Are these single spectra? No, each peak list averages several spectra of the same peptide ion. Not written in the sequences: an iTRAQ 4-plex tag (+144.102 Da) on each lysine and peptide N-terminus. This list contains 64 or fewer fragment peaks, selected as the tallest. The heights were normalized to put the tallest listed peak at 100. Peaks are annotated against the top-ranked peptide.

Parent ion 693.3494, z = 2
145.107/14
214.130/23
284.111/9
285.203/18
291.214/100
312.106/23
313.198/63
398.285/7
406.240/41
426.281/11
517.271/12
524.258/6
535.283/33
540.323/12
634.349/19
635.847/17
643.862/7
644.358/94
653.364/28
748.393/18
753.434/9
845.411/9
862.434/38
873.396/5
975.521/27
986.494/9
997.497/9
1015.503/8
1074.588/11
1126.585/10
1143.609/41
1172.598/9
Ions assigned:
145.11	cleaved tag
284.11	a1
291.21	y1
312.11	b1
313.20	b2-H3PO4
406.24	y2
426.28	b3-H3PO4
517.27	y3-H2O
524.26	b3
535.28	y3
540.32	b4-H3PO4
634.35	y4
644.36	p-H3PO4 2+
748.39	y5
753.43	b6-H3PO4
845.41	y6-NH3
862.43	y6
975.52	y7
997.50	b8-H3PO4
1074.59	y8
Proposed peptide: S[Phospho]VLNNVEDK
Probability: 99%
PTMs: phosphorylation on S1; Calculated mass: 1384.6843 Da; Matched intensity: 75%; Bond coverage: 8 of 8; Residues whose order the peaks leave open: none

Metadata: Sample species: Plasmodium falciparum. Acquired with HCD fragmentation.